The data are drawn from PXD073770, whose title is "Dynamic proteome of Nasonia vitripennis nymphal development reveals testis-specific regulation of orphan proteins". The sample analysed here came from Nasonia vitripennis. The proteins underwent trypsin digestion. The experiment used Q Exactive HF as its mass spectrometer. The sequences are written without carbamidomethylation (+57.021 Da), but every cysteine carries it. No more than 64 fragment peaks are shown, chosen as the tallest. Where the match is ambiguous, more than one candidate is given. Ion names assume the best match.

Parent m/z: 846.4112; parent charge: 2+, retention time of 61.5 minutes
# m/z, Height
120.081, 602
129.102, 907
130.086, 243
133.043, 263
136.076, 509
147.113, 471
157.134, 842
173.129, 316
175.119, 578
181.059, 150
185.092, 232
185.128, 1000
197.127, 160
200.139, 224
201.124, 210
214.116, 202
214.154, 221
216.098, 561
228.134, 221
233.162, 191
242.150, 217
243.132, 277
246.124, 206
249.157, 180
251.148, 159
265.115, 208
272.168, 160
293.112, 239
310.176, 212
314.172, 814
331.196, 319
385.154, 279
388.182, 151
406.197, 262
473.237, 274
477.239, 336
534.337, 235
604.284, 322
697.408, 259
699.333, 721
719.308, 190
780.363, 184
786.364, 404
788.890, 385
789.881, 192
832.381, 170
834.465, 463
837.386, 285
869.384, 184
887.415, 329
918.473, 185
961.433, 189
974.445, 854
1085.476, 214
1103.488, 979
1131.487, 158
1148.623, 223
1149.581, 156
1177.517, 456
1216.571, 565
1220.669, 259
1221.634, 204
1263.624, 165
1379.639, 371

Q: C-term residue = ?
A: Residue: arginine (R).

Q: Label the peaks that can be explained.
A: 120.081 = immonium F, 136.076 = immonium Y, 175.119 = y1, 185.092 = a2, 534.337 = y4, 697.408 = y5, 780.363 = y13-NH3^2, 788.890 = y13^2, 834.465 = y6, 837.386 = precursor-H2O^2, 1148.623 = y9, 1263.624 = y10

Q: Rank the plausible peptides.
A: DPDTDSNIHYFIVR [90%]
Probably mixed in: ALEYLESTSPEYYK, charge 2, m/z 846.90; its peaks: 147.113 = y1, 185.128 = b2, 310.176 = y2, 314.172 = b3, 473.237 = y3, 699.333 = y5, 786.364 = y6, 887.415 = y7, 974.445 = y8, 1103.488 = y9, 1216.571 = y10, 1379.639 = y11